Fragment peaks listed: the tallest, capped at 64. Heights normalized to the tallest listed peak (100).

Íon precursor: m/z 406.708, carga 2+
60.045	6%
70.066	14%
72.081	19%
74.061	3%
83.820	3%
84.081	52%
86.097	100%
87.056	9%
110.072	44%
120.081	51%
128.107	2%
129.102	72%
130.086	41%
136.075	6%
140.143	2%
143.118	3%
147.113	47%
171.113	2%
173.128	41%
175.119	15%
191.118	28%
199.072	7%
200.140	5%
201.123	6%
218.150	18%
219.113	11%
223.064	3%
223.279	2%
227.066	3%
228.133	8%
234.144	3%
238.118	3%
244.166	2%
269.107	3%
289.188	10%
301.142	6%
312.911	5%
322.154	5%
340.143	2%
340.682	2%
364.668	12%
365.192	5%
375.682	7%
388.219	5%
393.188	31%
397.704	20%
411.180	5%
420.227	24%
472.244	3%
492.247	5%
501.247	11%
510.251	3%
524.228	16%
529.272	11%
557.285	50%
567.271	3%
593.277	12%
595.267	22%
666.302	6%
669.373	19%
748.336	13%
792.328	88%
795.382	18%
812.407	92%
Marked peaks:
147.113,y1 +K
218.150,y2 +A
289.188,y3 +A
420.227,y4 +M
557.285,y5 +H
393.188,b3 +(+27.99)-NLH
524.228,b4 +M
595.267,b5 +A
666.302,b6 +A
129.102,y1-H2O
130.086,y1-NH3
200.140,y2-H2O
201.123,y2-NH3
238.118,b2-H2O
228.133,a2
365.192,a3
567.271,a5
397.704,p-H2O²⁺
812.407,p
340.143,HMA internal
411.180,HMAA internal
84.081,immonium K-NH3
86.097,immonium L/I
87.056,immonium N
110.072,immonium H
Peptide: (+27.99)-NLHMAAK
Conf.: likely
Observed mass: 811.401 Da

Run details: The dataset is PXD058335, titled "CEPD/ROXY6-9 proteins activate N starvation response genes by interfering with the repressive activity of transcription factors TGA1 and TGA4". Sample source (organism): Arabidopsis thaliana. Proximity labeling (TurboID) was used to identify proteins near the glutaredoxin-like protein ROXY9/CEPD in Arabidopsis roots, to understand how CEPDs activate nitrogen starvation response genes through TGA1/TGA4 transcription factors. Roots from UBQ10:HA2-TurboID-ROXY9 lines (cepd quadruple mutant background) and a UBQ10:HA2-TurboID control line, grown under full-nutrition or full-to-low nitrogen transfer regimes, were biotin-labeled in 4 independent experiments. The sample: strain: Col-0; material: root; treatment: biotin 150 µM, 1 h; extract: streptavidin pull-down of biotinylated proteins. The protease used was trypsin. MS/MS acquired on Q Exactive HF. The peak lists were processed by MaxQuant, which moves fragments of known charge to their 1+ m/z.